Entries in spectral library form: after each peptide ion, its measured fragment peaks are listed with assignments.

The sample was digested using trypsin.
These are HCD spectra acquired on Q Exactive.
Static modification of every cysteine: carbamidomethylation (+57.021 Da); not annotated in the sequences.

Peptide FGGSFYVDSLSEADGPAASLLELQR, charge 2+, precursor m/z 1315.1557
197.129	8	?
229.118	9	?
299.171	8	?
300.155	13	?
303.178	23	y2+
331.141	10	b4-H2O+
343.165	9	?
349.151	8	b4+
416.262	30	y3+
464.220	13	?
468.226	9	a5+
478.207	9	b5-H2O+
496.217	9	b5+
545.306	34	y4+
587.285	9	?
611.279	10	?
631.284	14	?
641.269	17	b6-H2O+
658.390	25	y5+
659.281	16	b6+
673.330	9	?
713.332	9	?
730.356	12	a7+
740.334	13	b7-H2O+
758.349	20	b7+
766.386	14	?
771.481	16	y6+
858.507	41	y7+
873.373	19	b8+
920.500	8	?
929.552	21	y8+
942.400	9	b9-H2O+
960.421	9	b9+
978.466	26	?
1037.468	8	?
1049.503	8	?
1055.483	12	b10-H2O+
1073.498	12	b10+
1097.639	30	y10+
1106.573	8	?
1150.552	9	?
1154.656	100	y11+
1160.536	8	b11+
1164.600	9	?
1247.626	9	?
1257.698	8	?
1258.706	12	?
1269.683	46	y12+
1271.666	8	?
1297.641	8	?
1306.637	11	precursor-NH3++
1318.685	8	?
1340.720	55	y13+
1469.757	33	y14+
1475.644	11	b14+
1538.779	8	y15-H2O+
1556.793	90	y15+
1669.882	19	y16+
1756.915	29	y17+
1829.917	9	?
1830.918	15	?
1871.941	49	y18+
1971.016	26	y19+
2134.077	9	y20+
P(correct): 90%